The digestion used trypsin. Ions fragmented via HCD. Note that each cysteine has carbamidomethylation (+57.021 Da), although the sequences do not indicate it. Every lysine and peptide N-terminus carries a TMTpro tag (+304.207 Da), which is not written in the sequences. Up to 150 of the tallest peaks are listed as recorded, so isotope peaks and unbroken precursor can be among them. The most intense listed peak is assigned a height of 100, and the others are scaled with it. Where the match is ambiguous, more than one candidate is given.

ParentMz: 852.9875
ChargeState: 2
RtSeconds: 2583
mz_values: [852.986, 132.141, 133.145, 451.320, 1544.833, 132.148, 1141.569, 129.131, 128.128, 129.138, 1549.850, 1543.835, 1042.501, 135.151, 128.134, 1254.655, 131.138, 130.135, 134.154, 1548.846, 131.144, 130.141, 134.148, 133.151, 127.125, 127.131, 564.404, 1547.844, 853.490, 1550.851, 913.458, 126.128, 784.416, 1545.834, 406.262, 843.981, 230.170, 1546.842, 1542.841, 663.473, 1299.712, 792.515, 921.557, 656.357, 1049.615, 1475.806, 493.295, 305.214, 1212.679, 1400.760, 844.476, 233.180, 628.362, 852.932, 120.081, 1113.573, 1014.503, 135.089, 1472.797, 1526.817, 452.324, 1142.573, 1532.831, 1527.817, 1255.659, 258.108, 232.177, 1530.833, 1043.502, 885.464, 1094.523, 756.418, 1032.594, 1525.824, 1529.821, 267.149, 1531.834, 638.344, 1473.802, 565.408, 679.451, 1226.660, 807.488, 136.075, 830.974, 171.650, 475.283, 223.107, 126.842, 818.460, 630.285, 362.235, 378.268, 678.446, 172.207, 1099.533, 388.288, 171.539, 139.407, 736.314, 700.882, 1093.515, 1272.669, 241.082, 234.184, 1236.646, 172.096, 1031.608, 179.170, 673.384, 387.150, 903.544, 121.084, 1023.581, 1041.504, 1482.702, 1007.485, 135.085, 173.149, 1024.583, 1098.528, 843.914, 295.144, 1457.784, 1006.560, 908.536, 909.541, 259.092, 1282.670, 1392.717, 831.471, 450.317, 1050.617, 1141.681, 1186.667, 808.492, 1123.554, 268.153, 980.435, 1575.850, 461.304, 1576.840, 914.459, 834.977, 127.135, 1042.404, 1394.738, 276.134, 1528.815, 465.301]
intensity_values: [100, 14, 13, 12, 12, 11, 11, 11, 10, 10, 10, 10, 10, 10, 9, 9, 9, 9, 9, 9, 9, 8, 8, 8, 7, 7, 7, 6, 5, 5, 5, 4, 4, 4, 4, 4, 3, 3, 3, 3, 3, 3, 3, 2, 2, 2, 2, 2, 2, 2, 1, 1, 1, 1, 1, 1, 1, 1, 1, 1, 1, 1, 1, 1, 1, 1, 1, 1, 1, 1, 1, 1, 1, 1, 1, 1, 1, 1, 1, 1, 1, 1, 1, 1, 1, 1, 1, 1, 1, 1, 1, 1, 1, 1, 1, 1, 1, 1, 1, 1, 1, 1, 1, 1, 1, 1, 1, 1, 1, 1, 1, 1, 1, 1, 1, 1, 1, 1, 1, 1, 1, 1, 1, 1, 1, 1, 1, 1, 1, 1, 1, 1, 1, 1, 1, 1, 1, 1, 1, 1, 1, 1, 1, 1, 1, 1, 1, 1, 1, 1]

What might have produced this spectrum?
TSYQEEVIK (prob. 99%)

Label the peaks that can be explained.
126.128 -> tag reporter | 127.125 -> tag reporter | 127.131 -> tag reporter | 127.135 -> tag reporter | 128.128 -> tag reporter | 128.134 -> tag reporter | 129.131 -> tag reporter | 129.138 -> tag reporter | 130.135 -> tag reporter | 130.141 -> tag reporter | 131.138 -> tag reporter | 131.144 -> tag reporter | 132.141 -> tag reporter | 132.148 -> tag reporter | 133.145 -> tag reporter | 133.151 -> tag reporter | 134.148 -> tag reporter | 134.154 -> tag reporter | 135.151 -> tag reporter | 136.075 -> imm. Y | 241.082 -> internal-EE-18 | 258.108 -> internal-QE | 259.092 -> internal-EE | 305.214 -> cleaved tag | 378.268 -> a1 | 387.150 -> internal-QEE | 406.262 -> b1 | 451.320 -> y1 | 452.324 -> y1 13C | 465.301 -> a2 | 475.283 -> b2-18 | 493.295 -> b2 | 564.404 -> y2 | 565.408 -> y2 13C | 628.362 -> a3 | 638.344 -> b3-18 | 656.357 -> b3 | 663.473 -> y3 | 756.418 -> a4 | 784.416 -> b4 | 792.515 -> y4 | 843.981 -> parent-18(2+) | 844.476 -> parent-18(2+) 13C | 852.986 -> parent(2+) | 853.490 -> parent(2+) 13C | 885.464 -> a5 | 903.544 -> y5-18 | 913.458 -> b5 | 914.459 -> b5 13C | 921.557 -> y5 | 1014.503 -> a6 | 1031.608 -> y6-18 | 1032.594 -> y6-17 | 1042.501 -> b6 | 1043.502 -> b6 13C | 1049.615 -> y6 | 1050.617 -> y6 13C | 1113.573 -> a7 | 1123.554 -> b7-18 | 1141.569 -> b7 | 1142.573 -> b7 13C | 1212.679 -> y7 | 1226.660 -> a8 | 1236.646 -> b8-18 | 1254.655 -> b8 | 1255.659 -> b8 13C | 1299.712 -> y8

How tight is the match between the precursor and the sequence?
Since the calculated m/z is 852.9868, the error works out to +0.8 ppm.

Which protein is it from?
Adenylate cyclase type 9 (Adcy9, P51830), residues 765 to 773.